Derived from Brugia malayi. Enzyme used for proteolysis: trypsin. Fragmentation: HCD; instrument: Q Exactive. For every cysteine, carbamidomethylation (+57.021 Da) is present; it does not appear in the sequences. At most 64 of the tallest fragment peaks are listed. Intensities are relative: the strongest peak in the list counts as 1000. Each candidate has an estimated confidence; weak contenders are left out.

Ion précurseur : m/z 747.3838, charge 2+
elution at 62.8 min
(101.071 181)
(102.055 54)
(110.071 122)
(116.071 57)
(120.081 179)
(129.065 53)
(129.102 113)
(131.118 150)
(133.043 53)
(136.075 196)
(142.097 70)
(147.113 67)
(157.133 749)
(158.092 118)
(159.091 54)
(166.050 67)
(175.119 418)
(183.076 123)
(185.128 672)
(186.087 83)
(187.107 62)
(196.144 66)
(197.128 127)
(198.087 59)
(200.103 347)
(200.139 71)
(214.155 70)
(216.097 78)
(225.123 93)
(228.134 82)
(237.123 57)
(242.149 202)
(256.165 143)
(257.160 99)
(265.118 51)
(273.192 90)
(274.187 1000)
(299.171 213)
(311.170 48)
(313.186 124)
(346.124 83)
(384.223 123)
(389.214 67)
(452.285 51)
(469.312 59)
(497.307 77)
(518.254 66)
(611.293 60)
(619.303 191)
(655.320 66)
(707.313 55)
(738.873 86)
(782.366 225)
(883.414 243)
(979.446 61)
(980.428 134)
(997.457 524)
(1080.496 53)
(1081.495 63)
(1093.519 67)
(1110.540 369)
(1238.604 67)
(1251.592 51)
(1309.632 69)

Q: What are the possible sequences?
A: ALAQLNTYTEDVR [almost certain, 99%]

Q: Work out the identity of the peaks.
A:
- y1, 175.12
- y2, 274.19
- y3, 389.21
- y4, 518.25
- y5, 619.30
- y6, 782.37
- y7, 883.41
- y8, 997.46
- y9, 1110.54
- y10, 1238.60
- y11, 1309.63
- y11 2+, 655.32
- b2, 185.13
- b3, 256.17
- b4, 384.22
- b5, 497.31
- y1-NH3, 158.09
- y2-NH3, 257.16
- y8-H2O, 979.45
- y8-NH3, 980.43
- y9-NH3, 1093.52
- y10-NH3 2+, 611.29
- a2, 157.13
- a5, 469.31
- p-NH3 2+, 738.87
- internal NT-H2O, 198.09
- internal AQ, 200.10
- internal LN-CO, 200.14
- internal QL-CO, 214.16
- internal NT, 216.10
- internal LN, 228.13
- internal TY-CO, 237.12
- internal QL, 242.15
- internal TY, 265.12
- internal LAQ, 313.19
- internal TED, 346.12
- imm. Q, 101.07
- imm. E, 102.06
- imm. Y, 136.08